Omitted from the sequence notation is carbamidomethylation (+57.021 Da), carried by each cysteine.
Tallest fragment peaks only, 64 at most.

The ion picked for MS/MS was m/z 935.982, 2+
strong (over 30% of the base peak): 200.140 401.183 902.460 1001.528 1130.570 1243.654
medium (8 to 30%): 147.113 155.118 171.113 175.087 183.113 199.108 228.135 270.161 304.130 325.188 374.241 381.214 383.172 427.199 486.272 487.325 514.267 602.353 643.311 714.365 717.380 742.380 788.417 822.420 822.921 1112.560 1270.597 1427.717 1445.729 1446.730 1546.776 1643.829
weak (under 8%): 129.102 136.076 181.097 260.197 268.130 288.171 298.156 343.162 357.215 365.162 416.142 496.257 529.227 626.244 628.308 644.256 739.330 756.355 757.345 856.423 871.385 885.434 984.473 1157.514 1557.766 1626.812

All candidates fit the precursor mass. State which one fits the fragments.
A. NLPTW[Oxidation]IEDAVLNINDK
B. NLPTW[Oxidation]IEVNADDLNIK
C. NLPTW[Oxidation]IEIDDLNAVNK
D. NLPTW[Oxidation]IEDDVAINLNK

B, namely NLPTW[Oxidation]IEVNADDLNIK. How many b and y ions match? 11 for A, 18 for B, 11 for C and 13 for D.

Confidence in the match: 99%
Fragment ions: 147.113 y1, 260.197 y2, 374.241 y3, 487.325 y4, 602.353 y5, 717.380 y6, 788.417 y7, 902.460 y8, 1001.528 y9, 1130.570 y10, 1243.654 y11, 1445.729 y12, 1546.776 y13, 1643.829 y14, 822.420 y14²⁺, 228.135 b2, 325.188 b3, 628.308 b5, 129.102 y1-H2O, 357.215 y3-NH3, 885.434 y8-NH3, 1112.560 y10-H2O, 1427.717 y12-H2O, 714.365 y12-H2O²⁺, 1626.812 y14-NH3, 200.140 a2, 171.113 internal-PT-CO, 181.097 internal-PT-H2O, 199.108 internal-PT, 304.130 internal-TW[Oxidation], 343.162 internal-EVN, 383.172 internal-PTW[Oxidation]-H2O, 401.183 internal-PTW[Oxidation], 416.142 internal-NADD, 514.267 internal-LPTW[Oxidation], 643.311 internal-PTW[Oxidation]IE, 742.380 internal-PTW[Oxidation]IEV, 822.921 y14²⁺+i, 1446.730 y12+i